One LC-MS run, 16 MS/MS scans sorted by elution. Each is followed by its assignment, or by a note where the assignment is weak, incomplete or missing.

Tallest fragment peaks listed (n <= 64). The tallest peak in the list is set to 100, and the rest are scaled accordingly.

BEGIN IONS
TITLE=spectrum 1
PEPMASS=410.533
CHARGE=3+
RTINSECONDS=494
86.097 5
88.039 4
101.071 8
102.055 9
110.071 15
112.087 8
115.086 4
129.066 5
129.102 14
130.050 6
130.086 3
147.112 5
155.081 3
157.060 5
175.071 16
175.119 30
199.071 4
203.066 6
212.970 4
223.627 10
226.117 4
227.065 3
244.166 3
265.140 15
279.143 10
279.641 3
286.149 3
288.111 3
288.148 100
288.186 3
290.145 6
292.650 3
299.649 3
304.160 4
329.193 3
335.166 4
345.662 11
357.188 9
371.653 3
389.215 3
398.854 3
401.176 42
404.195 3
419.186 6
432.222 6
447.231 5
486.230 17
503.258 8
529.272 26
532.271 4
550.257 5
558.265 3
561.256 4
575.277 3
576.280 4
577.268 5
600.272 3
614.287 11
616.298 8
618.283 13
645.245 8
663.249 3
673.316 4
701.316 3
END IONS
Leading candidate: REAEQSPQER
Reliability: 0.99
PTMs: none
Molecular formula: C48H80N18O20
Monoisotopic mass: 1228.5796 Da
Source protein: Na(+)/H(+) exchange regulatory cofactor NHE-RF1 (NHERF1, Q3SZK8)
Order taken from the database: R1-E2
Peak labels:
175.119: y1
529.272: y4
486.230: b4
265.140: y4²⁺
614.287: b5
102.055: imm E
357.188: b3
101.071: imm Q
112.087: imm R-NH3
616.298: y5
432.222: y3
304.160: y2
286.149: b2
299.649: y5-H2O²⁺
329.193: a3
701.316: b6

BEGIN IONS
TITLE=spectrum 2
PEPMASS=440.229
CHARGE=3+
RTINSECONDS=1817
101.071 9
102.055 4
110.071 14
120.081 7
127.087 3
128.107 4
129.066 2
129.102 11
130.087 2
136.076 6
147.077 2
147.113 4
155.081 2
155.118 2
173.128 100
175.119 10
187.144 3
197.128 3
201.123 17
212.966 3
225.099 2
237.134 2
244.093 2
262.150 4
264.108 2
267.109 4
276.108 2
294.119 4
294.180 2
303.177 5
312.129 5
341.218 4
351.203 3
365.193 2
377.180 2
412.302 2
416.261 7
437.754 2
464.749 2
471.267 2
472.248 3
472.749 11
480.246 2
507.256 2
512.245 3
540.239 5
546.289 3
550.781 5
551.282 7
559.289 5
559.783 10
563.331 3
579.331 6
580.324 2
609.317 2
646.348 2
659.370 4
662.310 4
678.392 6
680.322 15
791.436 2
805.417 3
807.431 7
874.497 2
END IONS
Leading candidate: unknown

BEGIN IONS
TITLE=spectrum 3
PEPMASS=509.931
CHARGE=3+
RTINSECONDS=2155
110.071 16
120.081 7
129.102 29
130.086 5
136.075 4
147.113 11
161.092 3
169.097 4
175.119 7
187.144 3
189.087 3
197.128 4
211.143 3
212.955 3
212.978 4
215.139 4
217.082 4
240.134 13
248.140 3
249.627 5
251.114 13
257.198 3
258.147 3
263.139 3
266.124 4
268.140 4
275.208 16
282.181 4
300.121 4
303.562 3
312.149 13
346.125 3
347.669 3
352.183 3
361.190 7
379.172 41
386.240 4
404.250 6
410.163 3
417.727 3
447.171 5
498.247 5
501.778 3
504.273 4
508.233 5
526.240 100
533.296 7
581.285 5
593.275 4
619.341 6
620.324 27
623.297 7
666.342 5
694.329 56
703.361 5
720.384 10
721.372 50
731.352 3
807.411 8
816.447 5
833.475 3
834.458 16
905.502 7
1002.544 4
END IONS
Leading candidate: M[Oxidation]RVYGALMWSLGK
Reliability: 0.70
Peak labels:
694.329: b6
721.372: y6
129.102: y1-H2O
834.458: y7
312.149: b5²⁺
240.134: SLG-H2O internal
147.113: y1
807.411: b7
361.190: y6²⁺
905.502: y8
623.297: b5
404.250: y4
816.447: y7-H2O
130.086: y1-NH3
703.361: y6-H2O
666.342: a6
136.075: imm Y
386.240: y4-H2O
258.147: SLG internal
352.183: y6-H2O²⁺
417.727: y7²⁺
347.669: b6²⁺

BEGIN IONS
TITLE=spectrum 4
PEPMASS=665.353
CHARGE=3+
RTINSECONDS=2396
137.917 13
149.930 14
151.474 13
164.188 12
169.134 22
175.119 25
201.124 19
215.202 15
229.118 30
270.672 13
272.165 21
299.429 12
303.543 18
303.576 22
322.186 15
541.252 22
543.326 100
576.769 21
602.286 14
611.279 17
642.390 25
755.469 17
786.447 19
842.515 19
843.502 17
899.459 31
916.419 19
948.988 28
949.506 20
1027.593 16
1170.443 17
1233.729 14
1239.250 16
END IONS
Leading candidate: PVGGRDPGSGSGGASLVPAVTR
Reliability: 0.90
PTMs: none
Molecular formula: C83H140N28O29
Monoisotopic mass: 1993.0341 Da
Source protein: Solute carrier family 26 member 1 (SLC26A1, A0A3Q1M3P2)
Order taken from the database: G3-S11, P18-T21
Peak labels:
543.326: y5
899.459: y20²⁺
948.988: y21²⁺
175.119: y1
642.390: y6
169.134: a2
541.252: b13²⁺
576.769: b14²⁺
272.165: y5²⁺
842.515: y8
201.124: SL internal
611.279: b15-H2O²⁺
755.469: y7
1027.593: y11

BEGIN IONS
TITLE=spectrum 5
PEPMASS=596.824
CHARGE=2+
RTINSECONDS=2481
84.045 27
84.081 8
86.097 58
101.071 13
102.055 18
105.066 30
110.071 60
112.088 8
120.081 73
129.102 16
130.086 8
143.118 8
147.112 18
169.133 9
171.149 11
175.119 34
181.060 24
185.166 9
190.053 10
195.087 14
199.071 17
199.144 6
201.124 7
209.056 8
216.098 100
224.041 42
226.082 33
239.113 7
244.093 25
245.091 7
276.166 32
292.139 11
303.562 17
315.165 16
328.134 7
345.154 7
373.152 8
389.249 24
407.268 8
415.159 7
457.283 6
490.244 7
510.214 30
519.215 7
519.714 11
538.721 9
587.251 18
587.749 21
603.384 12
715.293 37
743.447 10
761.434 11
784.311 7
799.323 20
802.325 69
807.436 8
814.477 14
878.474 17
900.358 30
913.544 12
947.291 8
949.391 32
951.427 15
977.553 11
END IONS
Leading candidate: SQVAGM[Oxidation]PVFLK
Reliability: 0.99
PTMs: oxidation on M6
Molecular formula: C54H89N13O15S
Monoisotopic mass: 1191.6322 Da
Source protein: L-serine deaminase (SDSL, A5PKH5)
Order taken from the database: S1-Q2, G5-M6, P7-V8, F9-L10
Peak labels:
216.098: b2
120.081: imm F
86.097: imm L/I
84.045: imm Q-NH3
147.112: y1
878.474: y8
199.071: b2-NH3
315.165: b3
129.102: y1-H2O
814.477: y8-CH4SO
101.071: imm Q
603.384: y5
913.544: y9-CH4SO
977.553: y9
743.447: y7-CH4SO
84.081: imm K-NH3
130.086: y1-NH3
807.436: y7
373.152: AGM[Oxidation]P internal
407.268: y3
457.283: PVFL internal

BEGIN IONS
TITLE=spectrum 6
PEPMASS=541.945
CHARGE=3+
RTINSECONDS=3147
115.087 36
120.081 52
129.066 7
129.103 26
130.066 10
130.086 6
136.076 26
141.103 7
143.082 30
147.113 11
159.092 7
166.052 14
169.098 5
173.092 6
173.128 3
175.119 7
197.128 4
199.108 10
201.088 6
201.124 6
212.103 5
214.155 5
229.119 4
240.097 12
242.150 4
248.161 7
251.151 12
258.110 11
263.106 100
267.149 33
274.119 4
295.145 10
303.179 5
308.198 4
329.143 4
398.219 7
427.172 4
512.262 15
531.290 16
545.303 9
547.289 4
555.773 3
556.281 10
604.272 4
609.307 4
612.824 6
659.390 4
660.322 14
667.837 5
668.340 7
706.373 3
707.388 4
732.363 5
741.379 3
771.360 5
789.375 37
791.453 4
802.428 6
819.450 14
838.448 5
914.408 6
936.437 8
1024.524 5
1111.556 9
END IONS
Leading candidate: AAEQISW[Oxidation]YKPWTK
Reliability: 0.35
Lower-ranked matches: AAEQISWYKPW[Oxidation]TK, 0.10
The site of the modification is ambiguous.
Peak labels, taking the likeliest candidate:
115.087: a2
143.082: b2
136.076: imm Y
129.103: y1-H2O
531.290: y4
147.113: y1
556.281: y8²⁺
1111.556: y8
159.092: imm W
248.161: y2
668.340: y10-NH3²⁺
130.086: y1-NH3
612.824: y9²⁺
732.363: y11-H2O²⁺
1024.524: y7
659.390: y5
329.143: AEQ internal
741.379: y11²⁺

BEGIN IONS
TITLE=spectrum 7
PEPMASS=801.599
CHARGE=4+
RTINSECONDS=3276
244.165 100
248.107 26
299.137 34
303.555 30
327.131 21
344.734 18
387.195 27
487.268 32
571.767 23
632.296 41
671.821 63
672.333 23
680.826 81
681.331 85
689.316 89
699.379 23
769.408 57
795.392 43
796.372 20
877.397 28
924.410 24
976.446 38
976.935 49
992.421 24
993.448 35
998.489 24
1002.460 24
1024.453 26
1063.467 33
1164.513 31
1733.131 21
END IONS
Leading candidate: YYSGQQC[Propionamide]C[Propionamide]YTADGTQLLTADSTGGSTPDR isolated at M+2
Reliability: 0.85
PTMs: propionamide on C7 and propionamide on C8
Molecular formula: C132H201N37O52S2
Monoisotopic mass: 3200.3663 Da
Source protein: Sushi domain containing 2 (SUSD2, F1MSE7)
Order taken from the database: S3-L17, S21-T22, G24-T26, P27-R29
Peak labels:
689.316: y7
632.296: y6
299.137: a2
1063.467: y11
1164.513: y12
877.397: y9
387.195: y3
992.421: y10
327.131: b2

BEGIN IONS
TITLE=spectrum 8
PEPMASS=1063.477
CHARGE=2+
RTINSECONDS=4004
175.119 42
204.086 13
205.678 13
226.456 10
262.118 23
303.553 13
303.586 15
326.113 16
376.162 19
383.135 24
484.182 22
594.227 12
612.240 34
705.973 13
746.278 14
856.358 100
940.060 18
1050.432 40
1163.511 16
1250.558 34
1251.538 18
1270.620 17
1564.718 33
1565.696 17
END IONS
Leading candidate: FNNWGGSLSLGHPFGATGC[Trioxidation]R
Reliability: 0.85
PTMs: trioxidation on C19
Molecular formula: C92H132N28O29S
Monoisotopic mass: 2124.9436 Da
Source protein: Trifunctional enzyme subunit beta, mitochondrial (HADHB, O46629)
Order taken from the database: F1-N2, G5-L8, S9-L10, G11-H12, P13-F14, G15-A16
Peak labels:
856.358: y8
175.119: y1
1050.432: y10
1250.558: y12
612.240: y6
1564.718: y16
383.135: y3
262.118: b2
484.182: y4
376.162: b3
326.113: y2
594.227: y6-H2O

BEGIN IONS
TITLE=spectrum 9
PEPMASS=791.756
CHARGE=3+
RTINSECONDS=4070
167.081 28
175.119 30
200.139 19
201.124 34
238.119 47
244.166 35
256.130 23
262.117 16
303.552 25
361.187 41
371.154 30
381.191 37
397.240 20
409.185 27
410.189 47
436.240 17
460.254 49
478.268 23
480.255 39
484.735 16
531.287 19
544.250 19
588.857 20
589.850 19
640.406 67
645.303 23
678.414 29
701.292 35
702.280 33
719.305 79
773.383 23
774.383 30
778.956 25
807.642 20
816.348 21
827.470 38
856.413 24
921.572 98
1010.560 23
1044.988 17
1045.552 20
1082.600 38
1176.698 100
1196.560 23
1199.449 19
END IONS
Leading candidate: QEM[Oxidation]SLNPPPSVPSAPALPSIVPK isolated at M+1
Reliability: 0.90
PTMs: oxidation on M3
Molecular formula: C106H174N26O33S
Monoisotopic mass: 2371.2457 Da
Source protein: Target of myb1 like 1 membrane trafficking protein (TOM1L1, F1MY58)
Order taken from the database: Q1-N6, P8-V11, P12-A14, P15-L17, P18-V21, P22-K23
Peak labels:
1176.698: y12
921.572: y9
719.305: b6
640.406: y6
238.119: PSA-H2O internal
827.470: y17²⁺
244.166: y2
701.292: b6-H2O
702.280: b6-NH3
778.956: y16²⁺
478.268: PPPSV internal
256.130: PSA internal
1196.560: b11
816.348: b7
588.857: y12²⁺

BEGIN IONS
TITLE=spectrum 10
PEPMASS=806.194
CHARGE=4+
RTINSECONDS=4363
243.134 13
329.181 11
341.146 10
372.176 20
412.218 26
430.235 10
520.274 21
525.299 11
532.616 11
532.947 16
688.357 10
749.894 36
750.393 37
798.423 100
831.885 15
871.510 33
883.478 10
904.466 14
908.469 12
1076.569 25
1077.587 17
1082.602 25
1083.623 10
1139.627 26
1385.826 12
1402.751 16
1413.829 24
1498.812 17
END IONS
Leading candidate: SQLTIPGPRPAVPVPN[Deamidated]PPPIDPASLEEFKR isolated at M+1
Reliability: 0.35
Lower-ranked matches: SQLTIPGPRPAVPVPNPPPIDPASLEEFKR isolated at M+2, 0.25
Deamidation and a 13C precursor both add about 1 Da.
Peak labels, taking the likeliest candidate:
798.423: y14²⁺
750.393: y13²⁺ 13C
749.894: y13²⁺
412.218: b4-H2O
1076.569: y9
1413.829: b14
520.274: PPPID internal
372.176: LEE internal
1498.812: y13
532.947: y14³⁺ 13C
904.466: y16²⁺
243.134: LE internal
908.469: y7
1385.826: a14
525.299: b5-H2O
329.181: b3
532.616: y14³⁺
430.235: b4

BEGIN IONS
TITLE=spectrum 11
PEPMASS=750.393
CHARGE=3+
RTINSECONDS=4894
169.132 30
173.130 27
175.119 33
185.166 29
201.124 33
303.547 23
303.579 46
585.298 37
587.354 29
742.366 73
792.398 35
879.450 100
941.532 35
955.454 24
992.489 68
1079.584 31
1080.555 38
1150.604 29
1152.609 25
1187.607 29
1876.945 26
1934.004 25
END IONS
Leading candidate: DPGERFPLSVASIEYLDALR isolated at M+1
Reliability: 0.90
PTMs: none
Molecular formula: C101H158N26O32
Monoisotopic mass: 2247.1535 Da
Source protein: N-acetylgalactosamine-6-sulfatase (GALNS, A0AAA9U1E9)
Order taken from the database: D1-V10, S12-I13, E14-Y15, L16-L19
Peak labels:
879.450: y7
1080.555: b10-H2O
585.298: b11²⁺
175.119: y1
1079.584: y9
1150.604: y10
587.354: y5

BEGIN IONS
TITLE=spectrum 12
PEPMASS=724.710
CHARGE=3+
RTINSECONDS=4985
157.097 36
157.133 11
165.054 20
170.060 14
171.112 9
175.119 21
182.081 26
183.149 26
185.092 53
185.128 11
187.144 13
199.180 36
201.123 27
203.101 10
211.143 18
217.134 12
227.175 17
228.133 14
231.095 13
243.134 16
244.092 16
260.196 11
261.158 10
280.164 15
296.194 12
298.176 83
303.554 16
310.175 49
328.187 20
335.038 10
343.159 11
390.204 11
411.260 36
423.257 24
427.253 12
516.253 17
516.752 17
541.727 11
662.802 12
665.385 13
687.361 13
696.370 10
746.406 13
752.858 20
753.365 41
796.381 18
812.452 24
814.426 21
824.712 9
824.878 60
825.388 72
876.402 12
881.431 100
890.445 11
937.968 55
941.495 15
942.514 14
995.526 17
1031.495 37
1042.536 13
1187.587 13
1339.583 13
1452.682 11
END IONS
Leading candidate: SPIILGSPEDVTEFLEIYK, carrying a sodium ion in place of a proton (+21.982 Da) at an undetermined site
Reliability: 0.90
Peak labels:
881.431: y15²⁺
298.176: b3
824.878: y14²⁺
937.968: y16²⁺
185.092: b2
310.175: y2
1031.495: b10
411.260: b4
199.180: II-CO internal
157.097: a2
201.123: VT internal
183.149: PI-CO internal
423.257: y3
812.452: y6
752.858: y12²⁺
796.381: y13²⁺
211.143: PI internal
227.175: II internal
243.134: LE internal
941.495: y7
280.164: b3-H2O
231.095: TE internal
1042.536: y8
665.385: y5
390.204: EFL internal
203.101: TE-CO internal
261.158: FL internal
171.112: LG internal

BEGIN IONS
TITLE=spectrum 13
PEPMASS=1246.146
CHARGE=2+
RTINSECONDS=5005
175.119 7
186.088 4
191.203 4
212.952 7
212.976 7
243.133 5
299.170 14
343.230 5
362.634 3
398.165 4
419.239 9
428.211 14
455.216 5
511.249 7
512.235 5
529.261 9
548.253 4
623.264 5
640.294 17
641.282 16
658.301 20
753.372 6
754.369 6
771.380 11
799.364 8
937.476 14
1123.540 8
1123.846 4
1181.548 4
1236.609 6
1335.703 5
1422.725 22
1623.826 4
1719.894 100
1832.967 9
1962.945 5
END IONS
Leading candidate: NALETEIPTVSVLADEEFLPFR isolated at M+1
Reliability: 0.99
PTMs: none
Molecular formula: C113H176N26O37
Monoisotopic mass: 2489.2690 Da
Order taken from the database: N1-A2, P8-V10, V12-L13, A14-D15, E16-L19, P20-F21
Peak labels:
1719.894: y15
1422.725: y12
658.301: b6
640.294: b6-H2O
641.282: b6-NH3
299.170: b3
937.476: y7
428.211: b4
771.380: b7
419.239: y3
1832.967: y16
529.261: b5
1123.540: y9
511.249: b5-H2O
175.119: y1
754.369: b7-H2O 13C
753.372: b7-H2O
1335.703: y11
512.235: b5-NH3
243.133: LE internal
186.088: b2

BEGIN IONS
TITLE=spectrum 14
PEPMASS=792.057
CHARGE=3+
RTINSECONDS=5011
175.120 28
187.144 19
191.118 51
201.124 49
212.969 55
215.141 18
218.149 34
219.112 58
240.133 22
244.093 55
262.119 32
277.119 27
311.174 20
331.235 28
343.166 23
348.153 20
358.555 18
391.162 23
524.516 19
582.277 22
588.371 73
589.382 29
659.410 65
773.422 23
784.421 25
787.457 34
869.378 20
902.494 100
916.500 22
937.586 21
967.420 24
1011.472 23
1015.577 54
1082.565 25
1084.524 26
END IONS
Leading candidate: AFEFNMQVFNELDQAGSLLAK isolated at M+2
Reliability: 0.85
Lower-ranked matches: AFEFNMQVFN[Deamidated]ELDQAGSLLAK isolated at M+1, 0.10
Deamidation and a 13C precursor both add about 1 Da.
PTMs: none
Molecular formula: C107H162N26O33S
Monoisotopic mass: 2371.1518 Da
Source protein: heme oxygenase (biliverdin-producing) (HMOX2, F1MTY9)
Order taken from the database: A1-F2, F4-V8, F9-E11, G16-L18, A20-K21
Peak labels, taking the likeliest candidate:
902.494: y9
588.371: y6
659.410: y7
219.112: b2
244.093: NE internal
1015.577: y10
191.118: a2
201.124: y2-NH3
787.457: y8
218.149: y2
262.119: FN internal
331.235: y3
277.119: FE internal
967.420: b8
391.162: EFN internal
348.153: b3

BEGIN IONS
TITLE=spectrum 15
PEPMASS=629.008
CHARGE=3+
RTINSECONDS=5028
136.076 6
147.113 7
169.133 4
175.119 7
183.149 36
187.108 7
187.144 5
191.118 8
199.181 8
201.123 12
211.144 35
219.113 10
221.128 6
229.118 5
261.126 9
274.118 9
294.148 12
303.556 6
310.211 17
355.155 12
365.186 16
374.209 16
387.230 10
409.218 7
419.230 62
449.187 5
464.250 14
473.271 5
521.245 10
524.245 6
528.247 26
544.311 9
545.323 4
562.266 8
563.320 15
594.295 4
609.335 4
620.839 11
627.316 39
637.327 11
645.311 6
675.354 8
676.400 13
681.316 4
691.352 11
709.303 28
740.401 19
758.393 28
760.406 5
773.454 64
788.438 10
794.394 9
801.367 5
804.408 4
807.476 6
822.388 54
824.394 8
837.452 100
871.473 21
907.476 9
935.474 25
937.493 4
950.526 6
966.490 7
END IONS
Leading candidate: MLLM[Dioxidation]MGLLLPLVYAM[Oxidation]K
Reliability: 0.60
Lower-ranked matches: M[Dioxidation]LLMMGLLLPLVYAM[Oxidation]K, 0.25
The site of the modification is ambiguous.
Source protein: Cytochrome c1, heme protein, mitochondrial (CYC1, P00125)
Peak labels, taking the likeliest candidate:
837.452: y7
773.454: y7-CH4SO
419.230: y7²⁺
822.388: b7
627.316: y5
183.149: LP-CO internal
211.144: LP internal
709.303: b6
528.247: y4
935.474: b8
740.401: y6
310.211: PLV internal
365.186: y3
563.320: y5-CH4SO
464.250: y4-CH4SO
676.400: y6-CH4SO
294.148: y2
387.230: y7-CH4SO²⁺
521.245: b4
544.311: PLVYA internal
794.394: a7
907.476: a8
147.113: y1
136.076: imm Y
950.526: y8
473.271: PLVY internal
681.316: a6

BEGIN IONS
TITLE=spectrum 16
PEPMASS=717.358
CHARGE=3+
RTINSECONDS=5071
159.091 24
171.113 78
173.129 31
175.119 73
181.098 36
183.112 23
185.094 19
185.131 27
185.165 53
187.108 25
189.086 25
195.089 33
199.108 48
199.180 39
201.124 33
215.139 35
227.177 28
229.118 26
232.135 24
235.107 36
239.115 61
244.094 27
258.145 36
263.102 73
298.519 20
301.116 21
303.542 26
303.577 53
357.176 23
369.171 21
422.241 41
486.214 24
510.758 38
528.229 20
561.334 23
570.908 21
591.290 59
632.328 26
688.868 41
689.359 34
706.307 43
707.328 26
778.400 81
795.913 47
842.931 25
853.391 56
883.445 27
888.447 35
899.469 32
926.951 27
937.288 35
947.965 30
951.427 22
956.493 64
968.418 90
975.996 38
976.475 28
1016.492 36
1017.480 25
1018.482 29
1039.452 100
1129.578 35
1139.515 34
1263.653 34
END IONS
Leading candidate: ILLDQVEEAVADFDEC[Propionamide]IR isolated at M+1
Reliability: 0.85
PTMs: propionamide on C16
Molecular formula: C93H149N23O33S
Monoisotopic mass: 2148.0409 Da
Order taken from the database: L3-V10, E15-I17
Peak labels:
1039.452: y8
968.418: y7
175.119: y1
591.290: y4
853.391: y6
706.307: y5
199.180: a2
1018.482: y17²⁺
227.177: b2
357.176: LDQ internal

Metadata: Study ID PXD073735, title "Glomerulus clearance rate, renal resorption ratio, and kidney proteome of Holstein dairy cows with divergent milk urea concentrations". Sample source (organism): Bos taurus. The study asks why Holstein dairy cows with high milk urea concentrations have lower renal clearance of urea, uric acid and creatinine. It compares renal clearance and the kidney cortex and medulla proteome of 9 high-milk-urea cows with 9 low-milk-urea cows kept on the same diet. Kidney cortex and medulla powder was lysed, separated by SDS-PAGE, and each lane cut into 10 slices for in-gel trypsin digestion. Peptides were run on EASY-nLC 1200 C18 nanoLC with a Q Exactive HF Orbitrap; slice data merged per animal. The protease here was trypsin. MS used: Q Exactive HF.